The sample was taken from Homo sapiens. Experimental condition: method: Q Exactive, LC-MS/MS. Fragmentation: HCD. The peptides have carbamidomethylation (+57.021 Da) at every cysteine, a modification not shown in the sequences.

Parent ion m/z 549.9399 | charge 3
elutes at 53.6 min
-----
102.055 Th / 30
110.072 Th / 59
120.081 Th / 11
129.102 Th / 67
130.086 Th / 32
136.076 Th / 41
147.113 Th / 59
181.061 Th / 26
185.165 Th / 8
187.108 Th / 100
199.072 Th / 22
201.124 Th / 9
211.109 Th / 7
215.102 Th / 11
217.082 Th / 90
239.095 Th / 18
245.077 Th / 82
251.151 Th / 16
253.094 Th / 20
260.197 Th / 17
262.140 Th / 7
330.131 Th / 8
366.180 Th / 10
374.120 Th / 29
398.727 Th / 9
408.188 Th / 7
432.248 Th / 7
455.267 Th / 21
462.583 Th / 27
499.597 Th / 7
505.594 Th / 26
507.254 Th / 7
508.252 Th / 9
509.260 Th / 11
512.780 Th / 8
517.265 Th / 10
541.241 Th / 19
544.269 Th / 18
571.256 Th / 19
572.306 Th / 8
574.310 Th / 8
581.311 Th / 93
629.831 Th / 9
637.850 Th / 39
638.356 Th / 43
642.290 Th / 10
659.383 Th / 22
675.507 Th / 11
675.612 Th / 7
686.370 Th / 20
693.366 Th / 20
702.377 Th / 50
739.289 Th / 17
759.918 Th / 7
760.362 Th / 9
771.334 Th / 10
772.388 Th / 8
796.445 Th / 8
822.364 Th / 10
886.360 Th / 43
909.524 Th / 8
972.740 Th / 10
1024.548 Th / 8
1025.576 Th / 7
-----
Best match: DEEIHDLHQRIDK (prob. 99%)
Modifications: none | Bond coverage: 9 of 12 | Residues whose order the peaks leave open: D1-E2, Q9-I11
Peak assignments: immonium E at 102.055 | immonium H at 110.072 | y1-18 at 129.102 | y1-17 at 130.086 | y1 at 147.113 | a2 at 217.082 | b2 at 245.077 | internal IH at 251.151 | internal HD at 253.094 | y2 at 262.140 | internal IHD at 366.180 | b3 at 374.120 | y6^2+ at 398.727 | y7^2+ at 455.267 | y8^2+ at 512.780 | parent-17^3+ at 544.269 | y9-18^2+ at 572.306 | y9^2+ at 581.311 | y10^2+ at 637.850 | y10^2+ M+1 at 638.356 | y5 at 659.383 | y11-18^2+ at 693.366 | y11^2+ at 702.377 | b6 at 739.289 | y6 at 796.445 | y7 at 909.524 | y8 at 1024.548